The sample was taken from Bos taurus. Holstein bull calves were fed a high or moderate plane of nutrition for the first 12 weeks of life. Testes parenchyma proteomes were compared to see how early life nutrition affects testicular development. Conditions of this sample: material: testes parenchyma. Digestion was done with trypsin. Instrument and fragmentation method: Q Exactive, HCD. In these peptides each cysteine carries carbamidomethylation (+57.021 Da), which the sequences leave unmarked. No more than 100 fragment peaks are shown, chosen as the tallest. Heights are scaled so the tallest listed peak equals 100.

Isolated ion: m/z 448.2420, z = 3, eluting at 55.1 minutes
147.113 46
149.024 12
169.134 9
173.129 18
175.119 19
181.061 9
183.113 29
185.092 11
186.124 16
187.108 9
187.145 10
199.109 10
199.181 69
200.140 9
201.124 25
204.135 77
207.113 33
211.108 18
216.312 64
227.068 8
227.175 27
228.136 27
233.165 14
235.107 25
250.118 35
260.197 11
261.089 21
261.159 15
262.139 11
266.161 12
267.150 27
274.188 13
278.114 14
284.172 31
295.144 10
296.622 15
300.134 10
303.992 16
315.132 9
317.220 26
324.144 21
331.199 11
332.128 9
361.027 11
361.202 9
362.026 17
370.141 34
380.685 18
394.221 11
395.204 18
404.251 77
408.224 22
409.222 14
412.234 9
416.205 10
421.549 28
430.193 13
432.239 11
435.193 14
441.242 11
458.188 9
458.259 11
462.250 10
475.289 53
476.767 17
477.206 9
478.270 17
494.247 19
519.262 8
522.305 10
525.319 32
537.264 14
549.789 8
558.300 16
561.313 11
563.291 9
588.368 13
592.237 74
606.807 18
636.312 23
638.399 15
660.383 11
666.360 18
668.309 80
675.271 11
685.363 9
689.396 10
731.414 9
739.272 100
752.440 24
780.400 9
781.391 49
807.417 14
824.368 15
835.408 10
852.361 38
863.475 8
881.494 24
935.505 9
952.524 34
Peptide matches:
1. LNYAENLLQHK (high, 99%)
Modifications: none
Molecular formula: C60H95N17O18
Calculated mass: 1341.7041 Da
Precursor mass error: +0.1 ppm
Matched intensity: 21%
Bond coverage: 9 of 10
From protein: Acetoacetyl-CoA synthetase (AACS, A0A3Q1MCE5)
Species: Bos taurus
Order taken from the database: L1-N2
Ions assigned: 147.113: y1 | 952.524: y8 | 525.319: y4 | 284.172: y2 | 267.150: y2-NH3 | 228.136: b2 | 752.440: y6 | 881.494: y7 | 211.108: b2-NH3 | 395.204: y3-NH3 | 606.807: y10-NH3 2+ | 476.767: y8 2+ | 558.300: y9 2+ | 638.399: y5 | 266.161: y2-H2O | 432.239: y7-H2O 2+ | 394.221: y3-H2O | 441.242: y7 2+ | 200.140: a2 | 412.234: y3 | 935.505: y8-NH3 | 863.475: y7-H2O | 549.789: y9-NH3 2+